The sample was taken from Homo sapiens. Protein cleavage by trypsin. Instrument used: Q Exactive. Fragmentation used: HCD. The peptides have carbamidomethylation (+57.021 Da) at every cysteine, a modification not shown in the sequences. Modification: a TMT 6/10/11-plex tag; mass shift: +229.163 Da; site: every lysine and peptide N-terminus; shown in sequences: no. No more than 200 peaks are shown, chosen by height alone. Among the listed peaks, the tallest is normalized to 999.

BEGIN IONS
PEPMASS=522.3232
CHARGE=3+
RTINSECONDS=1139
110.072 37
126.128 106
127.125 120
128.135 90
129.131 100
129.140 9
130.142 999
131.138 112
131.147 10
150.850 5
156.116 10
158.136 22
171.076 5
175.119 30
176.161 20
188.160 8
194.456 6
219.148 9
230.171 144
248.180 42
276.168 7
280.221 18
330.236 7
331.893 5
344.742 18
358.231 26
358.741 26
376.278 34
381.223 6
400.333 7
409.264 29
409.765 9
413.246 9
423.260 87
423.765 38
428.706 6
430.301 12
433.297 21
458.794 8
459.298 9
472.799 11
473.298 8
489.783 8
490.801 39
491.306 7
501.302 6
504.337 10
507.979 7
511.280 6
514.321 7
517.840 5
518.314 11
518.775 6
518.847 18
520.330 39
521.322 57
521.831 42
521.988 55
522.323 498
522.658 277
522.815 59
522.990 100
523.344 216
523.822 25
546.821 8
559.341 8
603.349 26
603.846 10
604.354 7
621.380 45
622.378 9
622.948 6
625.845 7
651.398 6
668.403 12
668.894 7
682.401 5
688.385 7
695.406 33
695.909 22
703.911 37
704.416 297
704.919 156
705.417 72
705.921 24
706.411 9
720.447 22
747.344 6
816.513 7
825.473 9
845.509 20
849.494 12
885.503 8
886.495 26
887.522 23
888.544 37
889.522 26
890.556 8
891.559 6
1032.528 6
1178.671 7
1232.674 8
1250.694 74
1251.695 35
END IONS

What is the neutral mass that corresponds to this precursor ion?
A neutral mass of 1563.948 Da follows from (m/z − 1.00728) × 3.

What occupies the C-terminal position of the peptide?
K (lysine).

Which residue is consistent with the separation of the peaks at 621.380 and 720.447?
A residue mass of 99.068, that of valine (V), matches the observed gap of 99.067.

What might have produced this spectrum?
KEEVTSGK
Reliability: 0.99

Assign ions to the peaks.
376.278 → y1+
433.297 → y2+
520.330 → y3+
621.380 → y4+
720.447 → y5+
849.494 → y6+
358.741 → b2++
845.509 → b3+
423.260 → b3++
472.799 → b4++
514.321 → b5-H2O++
522.323 → precursor+++
230.171 → whole tag
126.128 → reporter
127.125 → reporter
128.135 → reporter
129.131 → reporter
129.140 → reporter
130.142 → reporter
131.138 → reporter
131.147 → reporter
423.765 → b3++ isotope
473.298 → b4++ isotope
522.658 → precursor+++ isotope
522.990 → precursor+++ 2nd isotope
622.378 → y4+ isotope